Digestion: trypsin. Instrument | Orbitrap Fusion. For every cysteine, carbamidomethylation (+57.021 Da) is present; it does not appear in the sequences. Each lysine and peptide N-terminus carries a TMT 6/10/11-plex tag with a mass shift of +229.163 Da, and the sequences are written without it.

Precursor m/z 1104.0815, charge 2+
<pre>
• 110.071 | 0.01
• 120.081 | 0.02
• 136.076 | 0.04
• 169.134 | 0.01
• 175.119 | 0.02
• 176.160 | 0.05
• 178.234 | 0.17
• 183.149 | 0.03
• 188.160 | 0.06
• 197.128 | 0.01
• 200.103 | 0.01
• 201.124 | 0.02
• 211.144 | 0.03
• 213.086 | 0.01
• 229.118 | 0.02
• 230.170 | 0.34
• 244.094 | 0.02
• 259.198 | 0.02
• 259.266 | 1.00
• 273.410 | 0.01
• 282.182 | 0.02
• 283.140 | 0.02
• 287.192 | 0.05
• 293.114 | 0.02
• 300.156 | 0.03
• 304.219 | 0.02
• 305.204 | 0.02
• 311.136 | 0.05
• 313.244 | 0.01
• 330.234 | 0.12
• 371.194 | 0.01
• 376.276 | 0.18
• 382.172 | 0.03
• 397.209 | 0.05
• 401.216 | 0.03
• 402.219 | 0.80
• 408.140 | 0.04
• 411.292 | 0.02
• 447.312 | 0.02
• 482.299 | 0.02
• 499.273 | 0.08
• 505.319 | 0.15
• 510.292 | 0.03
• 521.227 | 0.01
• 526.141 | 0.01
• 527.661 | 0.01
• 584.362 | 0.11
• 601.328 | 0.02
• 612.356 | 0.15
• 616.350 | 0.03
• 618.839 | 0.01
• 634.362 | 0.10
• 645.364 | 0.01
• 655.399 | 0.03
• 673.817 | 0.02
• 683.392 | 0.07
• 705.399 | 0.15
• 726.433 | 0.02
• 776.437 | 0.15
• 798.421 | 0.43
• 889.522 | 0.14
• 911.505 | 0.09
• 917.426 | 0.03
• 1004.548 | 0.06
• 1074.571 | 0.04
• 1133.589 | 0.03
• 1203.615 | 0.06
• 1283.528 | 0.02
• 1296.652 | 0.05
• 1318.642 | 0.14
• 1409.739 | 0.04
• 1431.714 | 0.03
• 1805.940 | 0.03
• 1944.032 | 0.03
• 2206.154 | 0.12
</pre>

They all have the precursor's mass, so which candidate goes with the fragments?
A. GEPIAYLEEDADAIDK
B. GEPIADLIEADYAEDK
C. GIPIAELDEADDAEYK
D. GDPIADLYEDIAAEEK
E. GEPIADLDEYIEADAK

Candidate D. b and y ions matched in the spectrum: 2 for A, 2 for B, 2 for C, 22 for D and 3 for E.

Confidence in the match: firm, 99%
Labelled peaks: 376.276 [y1] | 505.319 [y2] | 634.362 [y3] | 705.399 [y4] | 776.437 [y5] | 889.522 [y6] | 1004.548 [y7] | 1133.589 [y8] | 1296.652 [y9] | 1409.739 [y10] | 1805.940 [y14] | 287.192 [b1] | 402.219 [b2] | 499.273 [b3] | 612.356 [b4] | 683.392 [b5] | 798.421 [b6] | 911.505 [b7] | 1074.571 [b8] | 1203.615 [b9] | 1318.642 [b10] | 1431.714 [b11] | 616.350 [y3-H2O] | 259.198 [a1] | 584.362 [a4] | 655.399 [a5] | 183.149 [PI-CO internal] | 201.124 [DL-CO internal] | 211.144 [PI internal] | 213.086 [DP internal] | 229.118 [DL internal] | 282.182 [PIA internal] | 293.114 [YE internal] | 300.156 [IAD internal] | 371.194 [DIAA internal] | 397.209 [DPIA internal] | 408.140 [YED internal] | 510.292 [PIADL internal] | 521.227 [DLYE internal] | 136.076 [immonium Y] | 230.170 [cleaved tag]